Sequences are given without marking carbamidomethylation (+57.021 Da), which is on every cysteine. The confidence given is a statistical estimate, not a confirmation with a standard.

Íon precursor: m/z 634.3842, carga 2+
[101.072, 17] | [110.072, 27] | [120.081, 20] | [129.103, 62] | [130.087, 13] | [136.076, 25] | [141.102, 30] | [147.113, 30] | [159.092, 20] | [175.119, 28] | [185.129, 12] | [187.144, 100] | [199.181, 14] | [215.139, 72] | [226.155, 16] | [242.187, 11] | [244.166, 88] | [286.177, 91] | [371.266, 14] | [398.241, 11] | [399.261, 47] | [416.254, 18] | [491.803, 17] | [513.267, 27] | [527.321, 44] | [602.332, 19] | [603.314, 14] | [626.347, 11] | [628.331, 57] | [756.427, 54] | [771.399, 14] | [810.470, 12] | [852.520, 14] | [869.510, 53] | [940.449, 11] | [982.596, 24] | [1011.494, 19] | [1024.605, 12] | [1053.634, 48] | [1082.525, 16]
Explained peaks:
147.113 y1 +K
244.166 y2 +P
416.254 y4 +AT
628.331 y6 +PD
756.427 y7 +K
869.510 y8 +I
982.596 y9 +L
491.803 y9^2+
1053.634 y10 +A
527.321 y10^2+
215.139 b2 +TL
286.177 b3 +A
399.261 b4 +L
852.520 b8
1024.605 b10 +AT
129.103 y1-H2O
130.087 y1-NH3
226.155 y2-H2O
398.241 y4-H2O
513.267 y5-H2O
187.144 a2
371.266 a4
185.129 internal LA
242.187 internal IK
Putative peptide: TLALIKPDATPK (99%)
Formula: C58H102N14O17
Share of listed intensity explained: 76%
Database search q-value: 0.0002
Protein match: Nucleoside diphosphate kinase homolog 7 (NME7, A0A8V0XQQ4)
Residues: 94-105
Protein's organism: Gallus gallus
Observed mass: 1266.754 Da

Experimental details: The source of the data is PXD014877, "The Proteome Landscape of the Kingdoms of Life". Conditions of this sample: organism: Gallus gallus; fraction: high-pH fraction 7. The sample was digested using trypsin. The measurements used Q Exactive as the mass spectrometer and HCD for fragmentation.